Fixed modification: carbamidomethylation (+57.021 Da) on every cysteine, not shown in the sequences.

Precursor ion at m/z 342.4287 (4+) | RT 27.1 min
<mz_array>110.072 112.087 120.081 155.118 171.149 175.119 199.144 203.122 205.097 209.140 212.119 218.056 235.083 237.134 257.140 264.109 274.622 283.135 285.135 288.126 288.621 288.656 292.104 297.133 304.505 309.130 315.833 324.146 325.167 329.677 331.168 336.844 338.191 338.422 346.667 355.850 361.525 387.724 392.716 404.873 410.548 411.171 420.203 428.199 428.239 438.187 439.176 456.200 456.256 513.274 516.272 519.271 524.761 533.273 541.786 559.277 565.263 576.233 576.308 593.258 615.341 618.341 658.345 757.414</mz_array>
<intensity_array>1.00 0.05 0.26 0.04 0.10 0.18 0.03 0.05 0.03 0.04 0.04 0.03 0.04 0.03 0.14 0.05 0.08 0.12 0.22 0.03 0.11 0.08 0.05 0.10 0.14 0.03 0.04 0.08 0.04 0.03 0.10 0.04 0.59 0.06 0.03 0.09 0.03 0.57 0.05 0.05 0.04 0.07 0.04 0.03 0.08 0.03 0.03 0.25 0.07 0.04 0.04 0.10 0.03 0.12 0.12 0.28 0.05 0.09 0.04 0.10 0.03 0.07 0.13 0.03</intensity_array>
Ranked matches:
  HFGNHVVMNRR - very strong
Modified residues: none; Species: Homo sapiens; Observed mass: 1365.686 Da
Annotation: 110.072: imm H, 112.087: imm R-NH3, 120.081: imm F, 171.149: internal VV-CO, 175.119: y1, 199.144: internal VV, 205.097: internal FG, 209.140: internal HV-CO, 237.134: internal HV, 257.140: a2, 285.135: b2, 288.126: b5-H2O++, 288.621: b5-NH3++, 288.656: y4++, 297.133: b5++, 304.505: y7+++, 309.130: internal GNH, 324.146: b3-H2O, 329.677: y5-NH3++, 338.191: y5++, 346.667: b6++, 361.525: y9+++, 387.724: y6++, 410.548: y10+++, 428.239: y3-NH3, 438.187: b4-H2O, 439.176: b4-NH3, 456.200: b4, 456.256: y7++, 513.274: y8++, 533.273: y9-NH3++, 541.786: y9++, 559.277: y4-NH3, 565.263: a5, 576.233: b5-NH3, 576.308: y4, 593.258: b5, 658.345: y5-NH3, 757.414: y6-NH3

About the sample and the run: The sample analysed here came from Homo sapiens. These are HCD spectra.